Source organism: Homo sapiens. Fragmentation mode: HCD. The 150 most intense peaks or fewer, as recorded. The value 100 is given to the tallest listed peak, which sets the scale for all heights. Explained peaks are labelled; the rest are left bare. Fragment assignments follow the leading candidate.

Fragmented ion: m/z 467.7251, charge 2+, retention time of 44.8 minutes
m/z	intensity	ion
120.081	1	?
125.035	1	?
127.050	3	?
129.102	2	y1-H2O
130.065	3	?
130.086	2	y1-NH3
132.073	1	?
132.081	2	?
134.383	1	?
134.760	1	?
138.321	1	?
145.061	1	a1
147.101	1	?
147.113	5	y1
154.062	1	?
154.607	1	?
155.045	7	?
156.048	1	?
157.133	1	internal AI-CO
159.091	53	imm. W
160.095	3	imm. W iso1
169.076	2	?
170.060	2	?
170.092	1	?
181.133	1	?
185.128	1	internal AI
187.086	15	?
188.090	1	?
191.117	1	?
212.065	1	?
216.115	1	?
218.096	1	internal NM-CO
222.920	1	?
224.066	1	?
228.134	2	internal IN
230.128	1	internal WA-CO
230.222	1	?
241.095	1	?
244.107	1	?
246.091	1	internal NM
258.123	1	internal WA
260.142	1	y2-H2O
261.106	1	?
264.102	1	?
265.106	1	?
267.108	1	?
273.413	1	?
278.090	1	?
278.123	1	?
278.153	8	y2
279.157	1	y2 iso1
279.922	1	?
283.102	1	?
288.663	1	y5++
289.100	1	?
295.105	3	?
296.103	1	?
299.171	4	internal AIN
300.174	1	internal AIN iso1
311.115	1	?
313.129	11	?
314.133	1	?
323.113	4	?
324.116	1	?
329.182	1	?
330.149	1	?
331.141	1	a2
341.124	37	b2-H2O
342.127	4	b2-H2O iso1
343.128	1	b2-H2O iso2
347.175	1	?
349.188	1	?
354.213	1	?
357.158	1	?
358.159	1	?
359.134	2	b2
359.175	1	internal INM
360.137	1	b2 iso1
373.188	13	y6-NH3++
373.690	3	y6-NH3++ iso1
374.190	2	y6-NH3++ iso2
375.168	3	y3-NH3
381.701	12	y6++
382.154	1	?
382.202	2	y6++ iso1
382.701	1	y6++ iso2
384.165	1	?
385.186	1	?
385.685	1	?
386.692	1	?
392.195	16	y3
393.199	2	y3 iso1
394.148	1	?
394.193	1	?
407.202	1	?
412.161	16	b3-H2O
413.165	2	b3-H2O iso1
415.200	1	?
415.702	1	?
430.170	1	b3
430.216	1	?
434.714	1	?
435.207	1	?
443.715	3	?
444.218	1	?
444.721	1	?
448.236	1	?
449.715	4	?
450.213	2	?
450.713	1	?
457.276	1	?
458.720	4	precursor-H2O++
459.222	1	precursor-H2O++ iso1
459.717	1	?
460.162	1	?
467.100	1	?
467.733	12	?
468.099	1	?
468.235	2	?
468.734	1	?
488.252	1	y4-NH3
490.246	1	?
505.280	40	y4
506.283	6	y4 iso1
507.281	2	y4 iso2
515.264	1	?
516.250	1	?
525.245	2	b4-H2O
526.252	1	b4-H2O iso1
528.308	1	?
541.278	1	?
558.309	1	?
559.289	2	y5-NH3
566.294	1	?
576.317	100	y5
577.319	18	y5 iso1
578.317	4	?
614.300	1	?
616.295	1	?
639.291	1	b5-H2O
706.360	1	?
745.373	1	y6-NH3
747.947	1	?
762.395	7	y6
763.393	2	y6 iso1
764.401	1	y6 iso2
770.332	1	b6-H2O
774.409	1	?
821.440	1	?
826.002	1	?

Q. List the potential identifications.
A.
1. (carb)-Q(deam)WAINMK - 0.99

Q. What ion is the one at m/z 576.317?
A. The peak at m/z 576.317 is the ion y5, which here means the last 5 residues (AINMK), charge 1+.

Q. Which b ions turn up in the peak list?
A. b2 and b3.